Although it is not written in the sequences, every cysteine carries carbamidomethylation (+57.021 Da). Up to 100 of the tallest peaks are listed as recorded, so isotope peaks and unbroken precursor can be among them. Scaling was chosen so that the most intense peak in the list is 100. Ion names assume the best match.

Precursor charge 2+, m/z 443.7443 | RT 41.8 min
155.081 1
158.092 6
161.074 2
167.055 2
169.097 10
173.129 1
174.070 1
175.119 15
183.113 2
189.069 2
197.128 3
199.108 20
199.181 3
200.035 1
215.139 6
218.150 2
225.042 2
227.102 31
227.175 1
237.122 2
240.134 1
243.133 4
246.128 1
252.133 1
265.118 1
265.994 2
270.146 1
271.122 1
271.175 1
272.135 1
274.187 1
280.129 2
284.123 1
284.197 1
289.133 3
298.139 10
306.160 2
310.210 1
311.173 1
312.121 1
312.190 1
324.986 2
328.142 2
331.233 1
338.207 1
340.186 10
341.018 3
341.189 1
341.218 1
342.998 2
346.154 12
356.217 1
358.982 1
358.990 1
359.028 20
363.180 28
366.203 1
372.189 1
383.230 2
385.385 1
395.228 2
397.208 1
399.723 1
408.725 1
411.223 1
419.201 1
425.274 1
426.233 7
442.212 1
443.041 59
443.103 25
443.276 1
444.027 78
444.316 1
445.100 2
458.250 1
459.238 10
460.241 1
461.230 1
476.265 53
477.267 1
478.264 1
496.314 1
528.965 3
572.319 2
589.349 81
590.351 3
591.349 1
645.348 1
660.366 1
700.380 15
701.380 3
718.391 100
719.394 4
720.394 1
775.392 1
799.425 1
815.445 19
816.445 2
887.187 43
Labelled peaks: y1 at 175.119, y2 at 306.160, y3 at 363.180, y4 at 476.265, y5 at 589.349, y6 at 718.391, y7 at 815.445, b2 at 169.097, b3 at 298.139, b4 at 411.223, y1-NH3 at 158.092, y2-NH3 at 289.133, y3-NH3 at 346.154, y4-NH3 at 459.238, y5-NH3 at 572.319, y6-H2O at 700.380, b3-H2O at 280.129, a3 at 270.146, a4 at 383.230, internal-GM-CO at 161.074, internal-GM at 189.069, internal-PE-CO at 199.108, internal-II-CO at 199.181, internal-EI-CO at 215.139, internal-PE at 227.102, internal-II at 227.175, internal-EI at 243.133, internal-IIG at 284.197, internal-EII-H2O at 338.207, internal-PEI at 340.186, internal-EII at 356.217, internal-PEI+i at 341.189, y4-NH3+i at 460.241, y4+i at 477.267, y5+i at 590.351, y5+2i at 591.349, y6-H2O+i at 701.380, y6+i at 719.394, y6+2i at 720.394, y7+i at 816.445
Plausible peptides: {"APEIIGMR": "high, 99%"}
Formula: C38H67N11O11S
Error: -0.2 ppm
Precursor neutral mass: 885.474 Da
Order not fixed by the main ion series: none

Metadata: Experimental condition: organism: Carassius carassius. The proteins were cleaved with trypsin. The peptides were measured on Q Exactive.